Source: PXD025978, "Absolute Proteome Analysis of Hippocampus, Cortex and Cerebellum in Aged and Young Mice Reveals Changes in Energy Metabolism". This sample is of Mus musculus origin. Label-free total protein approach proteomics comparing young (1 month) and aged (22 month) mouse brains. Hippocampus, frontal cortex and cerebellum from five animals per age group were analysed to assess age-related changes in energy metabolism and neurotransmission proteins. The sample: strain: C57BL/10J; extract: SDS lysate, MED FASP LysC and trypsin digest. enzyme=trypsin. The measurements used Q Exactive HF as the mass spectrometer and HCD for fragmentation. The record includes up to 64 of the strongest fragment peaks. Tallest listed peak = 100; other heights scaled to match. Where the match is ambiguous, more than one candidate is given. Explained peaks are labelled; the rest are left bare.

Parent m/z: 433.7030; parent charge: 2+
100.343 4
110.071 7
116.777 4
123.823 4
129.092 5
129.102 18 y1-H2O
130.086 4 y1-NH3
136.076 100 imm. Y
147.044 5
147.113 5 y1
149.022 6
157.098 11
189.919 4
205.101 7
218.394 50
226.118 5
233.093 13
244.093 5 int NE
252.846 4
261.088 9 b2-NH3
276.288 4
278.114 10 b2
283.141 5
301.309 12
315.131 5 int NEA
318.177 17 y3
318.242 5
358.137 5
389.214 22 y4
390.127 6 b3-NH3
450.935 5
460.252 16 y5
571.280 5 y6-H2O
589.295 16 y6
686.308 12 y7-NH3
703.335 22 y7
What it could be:
1. YNEAAGNK [confident, 99%]
Modifications: none
Molecular formula: C36H55N11O14
Mass error: -1.8 ppm
Protein match: Tubulin beta-2A chain (Tubb2a, Q7TMM9)
Protein positions: 51-58
Precursor neutral mass: 865.391 Da
Termini: one end was not made by the enzyme
Order taken from the database: G6-N7